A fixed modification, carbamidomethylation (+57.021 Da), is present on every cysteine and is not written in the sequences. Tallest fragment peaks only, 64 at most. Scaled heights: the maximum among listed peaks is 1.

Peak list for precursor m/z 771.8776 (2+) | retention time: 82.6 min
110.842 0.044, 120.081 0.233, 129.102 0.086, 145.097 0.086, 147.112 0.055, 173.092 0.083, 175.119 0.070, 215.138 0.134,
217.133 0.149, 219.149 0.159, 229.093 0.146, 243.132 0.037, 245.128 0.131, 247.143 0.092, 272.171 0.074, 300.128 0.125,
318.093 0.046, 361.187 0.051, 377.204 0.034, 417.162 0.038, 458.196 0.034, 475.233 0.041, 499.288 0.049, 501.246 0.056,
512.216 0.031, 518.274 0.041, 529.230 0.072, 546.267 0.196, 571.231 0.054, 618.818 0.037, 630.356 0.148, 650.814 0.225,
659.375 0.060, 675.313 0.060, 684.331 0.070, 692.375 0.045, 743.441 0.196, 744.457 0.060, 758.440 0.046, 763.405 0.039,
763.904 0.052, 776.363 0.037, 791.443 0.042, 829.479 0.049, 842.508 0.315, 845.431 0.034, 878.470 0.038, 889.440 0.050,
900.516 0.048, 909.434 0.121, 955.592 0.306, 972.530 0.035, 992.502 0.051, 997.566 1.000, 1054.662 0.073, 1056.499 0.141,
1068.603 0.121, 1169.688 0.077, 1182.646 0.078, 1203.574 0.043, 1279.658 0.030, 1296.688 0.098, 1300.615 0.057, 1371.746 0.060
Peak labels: 120.08 is imm. F, 129.10 is y1-H2O, 147.11 is y1, 215.14 is a2, 243.13 is b2, 377.20 is y3, 618.82 is y11-CH4SO++, 650.81 is y11++, 845.43 is y8-CH4SO, 909.43 is y8, 992.50 is y9-CH4SO, 1056.50 is y9, 1203.57 is y10, 1300.62 is y11
Proposed sequence: EIPFFGTM[+15.9949]QVTEK
Confidence: 0.99
Molecular formula: C70H107N15O22S
Monoisotopic mass: 1541.7436 Da
Bond coverage: 6 of 12
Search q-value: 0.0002
Measured neutral mass: 1541.741 Da
Order not fixed by the main ion series: E1-I2, G6-V10, T11-E12
Probably mixed in: FVNNAPAAVLELER, 2+, precursor 771.92. Ions: 175.12 is y1, 247.14 is b2, 361.19 is b3, 546.27 is b5, 659.38 is y5, 758.44 is y6, 829.48 is y7, 900.52 is y8, 997.57 is y9, 1068.60 is y10, 1182.65 is y11, 1296.69 is y12

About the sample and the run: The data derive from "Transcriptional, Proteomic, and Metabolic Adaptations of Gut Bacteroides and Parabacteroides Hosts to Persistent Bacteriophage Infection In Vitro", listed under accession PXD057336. Enzyme: trypsin. Acquisition details: instrument Orbitrap Exploris 480, fragmentation HCD.